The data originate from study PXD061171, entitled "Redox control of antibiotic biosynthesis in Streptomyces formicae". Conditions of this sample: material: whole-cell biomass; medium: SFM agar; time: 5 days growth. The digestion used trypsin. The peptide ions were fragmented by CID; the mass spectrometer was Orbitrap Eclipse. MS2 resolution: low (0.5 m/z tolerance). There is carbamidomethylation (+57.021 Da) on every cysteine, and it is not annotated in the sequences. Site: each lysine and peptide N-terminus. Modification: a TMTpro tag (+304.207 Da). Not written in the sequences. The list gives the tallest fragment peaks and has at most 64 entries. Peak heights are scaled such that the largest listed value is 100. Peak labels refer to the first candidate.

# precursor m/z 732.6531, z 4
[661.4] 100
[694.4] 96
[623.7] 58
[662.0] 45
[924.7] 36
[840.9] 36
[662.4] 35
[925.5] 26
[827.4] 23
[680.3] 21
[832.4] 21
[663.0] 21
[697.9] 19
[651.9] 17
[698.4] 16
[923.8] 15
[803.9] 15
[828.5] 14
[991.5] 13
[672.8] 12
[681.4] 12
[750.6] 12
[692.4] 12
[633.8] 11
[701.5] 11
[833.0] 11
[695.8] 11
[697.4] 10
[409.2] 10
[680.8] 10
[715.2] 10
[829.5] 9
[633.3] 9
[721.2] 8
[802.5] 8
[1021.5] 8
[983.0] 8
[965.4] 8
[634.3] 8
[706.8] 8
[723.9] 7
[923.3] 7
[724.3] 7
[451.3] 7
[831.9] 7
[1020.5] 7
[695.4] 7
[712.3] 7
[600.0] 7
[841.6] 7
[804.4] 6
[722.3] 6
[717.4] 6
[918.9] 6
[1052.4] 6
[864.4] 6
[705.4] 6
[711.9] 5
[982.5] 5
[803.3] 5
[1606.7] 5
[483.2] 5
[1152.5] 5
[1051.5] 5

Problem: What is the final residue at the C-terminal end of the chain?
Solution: Arginine (R).

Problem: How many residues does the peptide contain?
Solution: 21 amino acid residues.

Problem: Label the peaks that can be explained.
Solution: y3 +AYR = 409.2, y5 +VD = 623.7, y6 +G = 680.3, y7 +F = 827.4, y10 +TSH = 1152.5, y11^2 +L = 633.8, y14^2 +PQD = 803.9, b7^2 = 662.0, b10^2 +PQD = 832.4, b13^2 +LTS = 982.5, b18^3 = 840.9, a4 = 692.4, b14^3 or b8-18^2 = 701.5, y7 isotope = 828.5

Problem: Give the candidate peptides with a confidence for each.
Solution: SNLTGIKPQDLTSHFGVDAYR (99%)